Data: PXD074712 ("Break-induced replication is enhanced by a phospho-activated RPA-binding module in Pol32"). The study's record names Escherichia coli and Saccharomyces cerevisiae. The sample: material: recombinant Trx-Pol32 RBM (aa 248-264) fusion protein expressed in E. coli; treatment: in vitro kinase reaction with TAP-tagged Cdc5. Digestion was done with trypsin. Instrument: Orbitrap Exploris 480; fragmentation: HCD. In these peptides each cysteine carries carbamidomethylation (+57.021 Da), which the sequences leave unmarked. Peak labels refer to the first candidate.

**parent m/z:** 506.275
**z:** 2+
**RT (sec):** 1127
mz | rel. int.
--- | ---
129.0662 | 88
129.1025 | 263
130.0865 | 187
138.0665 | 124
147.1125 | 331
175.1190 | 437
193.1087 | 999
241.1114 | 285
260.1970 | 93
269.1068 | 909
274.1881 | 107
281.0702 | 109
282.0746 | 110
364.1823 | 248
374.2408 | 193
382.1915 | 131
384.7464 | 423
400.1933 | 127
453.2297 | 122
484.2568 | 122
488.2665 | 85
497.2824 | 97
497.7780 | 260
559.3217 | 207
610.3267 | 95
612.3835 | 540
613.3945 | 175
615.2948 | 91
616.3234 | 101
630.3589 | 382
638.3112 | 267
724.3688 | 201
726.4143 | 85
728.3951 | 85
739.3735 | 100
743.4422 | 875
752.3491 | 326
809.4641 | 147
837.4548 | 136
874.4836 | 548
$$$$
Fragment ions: 129.0662 -> int(AG) | 129.1025 -> y1-H2O | 130.0865 -> y1-NH3 | 147.1125 -> y1 | 241.1114 -> a2 | 260.1970 -> y2 | 269.1068 -> b2 | 364.1823 -> b3-H2O | 374.2408 -> y3 | 382.1915 -> b3 | 453.2297 -> b4 | 559.3217 -> y5 | 630.3589 -> y6 | 638.3112 -> b6 | 726.4143 -> y7-NH3 | 743.4422 -> y7 | 752.3491 -> b7 | 874.4836 -> y8
Top candidate: HMLAGQNLK 99%
Elemental formula: C43H74N14O12S | Source protein: FKBP-type peptidyl-prolyl cis-trans isomerase SlyD (slyD, P0A9L1) | Species: Escherichia coli | Neutral mass: 1010.535 Da | Residues whose order the peaks leave open: G5-Q6